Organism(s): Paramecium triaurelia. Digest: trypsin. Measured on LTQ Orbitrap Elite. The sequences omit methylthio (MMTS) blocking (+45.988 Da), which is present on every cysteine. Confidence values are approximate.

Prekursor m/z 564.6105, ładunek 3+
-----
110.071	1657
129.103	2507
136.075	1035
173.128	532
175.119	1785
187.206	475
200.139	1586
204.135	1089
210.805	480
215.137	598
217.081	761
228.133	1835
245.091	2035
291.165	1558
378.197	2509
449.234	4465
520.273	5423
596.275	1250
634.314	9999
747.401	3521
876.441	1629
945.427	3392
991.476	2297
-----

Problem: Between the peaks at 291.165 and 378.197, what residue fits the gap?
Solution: The distance between the peaks is 87.032, which fits the residue mass of serine (S), 87.032.

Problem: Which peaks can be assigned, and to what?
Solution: {"y2": 204.135, "y3": 291.165, "y4": 378.197, "y5": 449.234, "y6": 520.273, "y7": 634.314, "y8": 747.401, "y9": 876.441, "y10": 991.476, "b8": 945.427, "y1-H2O": 129.103, "internal LN-CO": 200.139, "internal TD": 217.081, "internal LN": 228.133}

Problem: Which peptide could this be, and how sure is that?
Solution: RKEDATDELNAASSGK, 99%

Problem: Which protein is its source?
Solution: Trichocyst matrix protein (POCTA_138.1.T0380235, A0A8S1U9J9, Paramecium octaurelia), residues 289 to 304 (shared; other genes: 7).